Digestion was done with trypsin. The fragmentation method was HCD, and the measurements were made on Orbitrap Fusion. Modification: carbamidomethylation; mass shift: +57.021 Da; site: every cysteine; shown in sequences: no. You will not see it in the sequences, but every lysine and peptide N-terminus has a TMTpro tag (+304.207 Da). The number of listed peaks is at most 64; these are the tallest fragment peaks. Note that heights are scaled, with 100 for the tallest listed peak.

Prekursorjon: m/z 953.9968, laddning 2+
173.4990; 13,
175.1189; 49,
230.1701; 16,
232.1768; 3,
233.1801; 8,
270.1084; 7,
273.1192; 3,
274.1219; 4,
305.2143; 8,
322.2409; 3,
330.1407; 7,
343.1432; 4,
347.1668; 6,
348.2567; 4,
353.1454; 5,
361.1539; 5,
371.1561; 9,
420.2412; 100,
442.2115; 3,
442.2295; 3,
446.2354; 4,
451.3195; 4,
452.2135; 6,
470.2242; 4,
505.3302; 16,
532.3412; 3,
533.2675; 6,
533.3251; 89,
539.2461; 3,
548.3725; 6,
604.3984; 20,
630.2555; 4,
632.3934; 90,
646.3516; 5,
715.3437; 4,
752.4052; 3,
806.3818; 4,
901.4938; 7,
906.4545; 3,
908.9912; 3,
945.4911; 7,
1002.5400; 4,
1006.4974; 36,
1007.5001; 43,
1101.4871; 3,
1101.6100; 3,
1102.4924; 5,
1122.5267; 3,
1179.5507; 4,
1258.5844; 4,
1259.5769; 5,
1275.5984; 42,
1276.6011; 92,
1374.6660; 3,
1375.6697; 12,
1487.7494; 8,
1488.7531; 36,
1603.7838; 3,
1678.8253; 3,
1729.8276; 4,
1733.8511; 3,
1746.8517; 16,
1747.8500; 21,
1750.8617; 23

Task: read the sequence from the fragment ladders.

The neutral mass is 1905.979 Da for the 2+ precursor at m/z 953.9968.

Stepping through the y ions from the C-terminus, beginning from water plus a proton (19.018):
y1 175.1189: +156.1011 = R
y3 347.1668: +172.0479 = a gap (could be D + G, in either order)
y4 446.2354: +99.0686 = V
y5 533.2675: +87.0321 = S
y6 646.3516: +113.0841 = L/I
y7 806.3818: +160.0302 = C(+57.02)
y9 1006.4974: +200.1156 = a gap (could be L/I + S, or T + V, in either order)
y? 1275.5984: +269.1010 = an open gap
y? 1374.6660: +99.0676 = V
y? 1487.7494: +113.0834 = L/I
Mass difference, last y ion to MH+: 419.24 = D with the terminal +304.21

b ions read from the N-terminal end; the starting point is a proton (1.007):
b1 420.2412: +419.2339 = D with the terminal +304.21
b2 533.3251: +113.0839 = L/I
b3 632.3934: +99.0683 = V
b? 901.4938: +269.1004 = an open gap
b? 1002.5400: +101.0462 = T
b? 1101.6100: +99.0700 = V

That gives DLV[269.1004 Da]TVCLSV[172.0479 Da]R; these steps do not settle the rest. Leu and Ile weigh the same, so both are written L.

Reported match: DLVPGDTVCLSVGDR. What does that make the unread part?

PGD weighs 269.101, for the gap of 269.1004.
GD weighs 172.048, for the gap of 172.0479.
Total: 1905.979 Da calculated, 1905.979 Da from the precursor.

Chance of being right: 99%
Annotated peaks: 175.1189 = y1, 347.1668 = y3, 446.2354 = y4, 533.2675 = y5, 646.3516 = y6, 806.3818 = y7, 1006.4974 = y9, 1275.5984 = y12, 1374.6660 = y13, 1487.7494 = y14, 420.2412 = b1, 533.3251 = b2, 632.3934 = b3, 901.4938 = b6, 1002.5400 = b7, 1101.6100 = b8, 273.1192 = y2-NH3, 330.1407 = y3-NH3, 505.3302 = a2, 604.3984 = a3, 945.4911 = precursor-NH3 2+, 270.1084 = int PGD, 274.1219 = int CL, 343.1432 = int TVC-H2O, 361.1539 = int TVC, 371.1561 = int PGDT, 470.2242 = int PGDTV, 630.2555 = int PGDTVC, 305.2143 = whole tag, 1007.5001 = y9 isotope